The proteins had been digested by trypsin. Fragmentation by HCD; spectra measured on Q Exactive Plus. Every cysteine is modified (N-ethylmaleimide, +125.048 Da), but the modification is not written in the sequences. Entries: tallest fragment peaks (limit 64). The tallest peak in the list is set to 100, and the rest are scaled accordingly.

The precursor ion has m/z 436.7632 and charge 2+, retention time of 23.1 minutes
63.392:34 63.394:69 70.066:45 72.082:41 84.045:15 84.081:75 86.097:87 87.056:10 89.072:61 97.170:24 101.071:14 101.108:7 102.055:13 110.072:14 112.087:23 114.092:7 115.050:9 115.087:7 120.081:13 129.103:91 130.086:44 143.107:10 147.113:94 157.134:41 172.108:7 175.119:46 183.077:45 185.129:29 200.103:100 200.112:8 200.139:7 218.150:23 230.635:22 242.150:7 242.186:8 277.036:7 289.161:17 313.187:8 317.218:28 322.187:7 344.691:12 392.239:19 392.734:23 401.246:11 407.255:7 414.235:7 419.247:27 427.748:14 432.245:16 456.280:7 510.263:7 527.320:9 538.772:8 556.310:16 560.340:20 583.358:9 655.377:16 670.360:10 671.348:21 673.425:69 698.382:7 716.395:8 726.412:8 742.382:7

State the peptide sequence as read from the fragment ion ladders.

Precursor neutral mass is 871.512 Da (m/z 436.7632, charge state 2+).

From the C-terminus, the y series, with water plus one proton (19.018) as its origin:
y1 147.113: +128.095 = K
y2 218.150: +71.037 = A
y3 317.218: +99.068 = V
y4 432.245: +115.027 = D
y5 560.340: +128.095 = K
y6 673.425: +113.085 = L/I
End of the y ladder to MH+: 199.09 = a gap that fits A + Q (order open)

In the b series, reading runs from the N-terminus and begins at a proton (1.007):
b2 200.103: +199.096 = a gap that fits A + Q (order open)
b3 313.187: +113.084 = L/I
b5 556.310: +243.123 = a gap that fits D + K, or R + S (order open)
b6 655.377: +99.067 = V
b7 726.412: +71.035 = A
Subtracting water and the last b ion from MH+: 128.10 = K

These singly charged ions give only part of the sequence: [199.096]LKDVAK. Any L could be I.

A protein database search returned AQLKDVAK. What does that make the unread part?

Gap 199.096 -> AQ (199.096)
The whole peptide comes to 871.513 Da, against 871.512 measured.

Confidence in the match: high
Annotation:
| m/z | ion |
|---|---|
| 200.103 | b(2) |
| 147.113 | y(1) |
| 129.103 | y(1)-H2O |
| 86.097 | imm. L/I |
| 84.081 | imm. K-NH3 |
| 673.425 | y(6) |
| 183.077 | b(2)-NH3 |
| 130.086 | y(1)-NH3 |
| 72.082 | imm. V |
| 317.218 | y(3) |
| 392.734 | y(7)-NH3(2+) |
| 218.150 | y(2) |
| 560.340 | y(5) |
| 392.239 | y(7)-H2O(2+) |
| 556.310 | b(5) |
| 432.245 | y(4) |
| 655.377 | b(6) |
| 84.045 | imm. Q-NH3 |
| 101.071 | imm. Q |
| 401.246 | y(7)(2+) |
| 726.412 | b(7) |
| 313.187 | b(3) |
| 242.186 | internal-LK |
| 200.139 | y(2)-H2O |
| 456.280 | internal-LKDV |
| 101.108 | imm. K |
| 414.235 | y(4)-H2O |
| 242.150 | internal-QL |
| 172.108 | a(2) |